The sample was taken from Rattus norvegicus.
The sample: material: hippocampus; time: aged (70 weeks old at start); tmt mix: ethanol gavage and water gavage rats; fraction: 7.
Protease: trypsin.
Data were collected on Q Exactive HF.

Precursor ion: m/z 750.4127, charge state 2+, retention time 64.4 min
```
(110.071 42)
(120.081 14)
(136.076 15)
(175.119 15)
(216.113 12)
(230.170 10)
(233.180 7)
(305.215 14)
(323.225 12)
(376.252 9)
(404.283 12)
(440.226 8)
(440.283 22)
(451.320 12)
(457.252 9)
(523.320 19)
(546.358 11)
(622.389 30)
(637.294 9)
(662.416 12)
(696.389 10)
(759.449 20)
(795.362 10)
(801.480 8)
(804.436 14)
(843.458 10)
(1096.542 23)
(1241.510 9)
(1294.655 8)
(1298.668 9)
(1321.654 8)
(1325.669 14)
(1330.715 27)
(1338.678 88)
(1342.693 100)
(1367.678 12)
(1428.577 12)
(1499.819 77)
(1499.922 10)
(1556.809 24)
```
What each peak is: 175.119 y(1) +R; 457.252 y(5); 804.436 y(8) +FVT; 1096.542 y(10) +YE; 404.283 b(1) +[+304.2071]-V; 696.389 b(3) +YE; 843.458 b(4) +F; 440.226 y(5)-NH3; 1499.819 p; 120.081 imm F; 136.076 imm Y; 305.215 whole tag
Peptide matches:
#1 [+304.2071]-VYEFVTPGGAR (prob. 0.99)
Theoretical neutral mass: 1498.8105 Da; Bond coverage: 5 of 10; Protein's organism: Rattus norvegicus; Neutral mass: 1498.811 Da; Stretches of unproven order: Y2-E3, V5-T6, P7-A10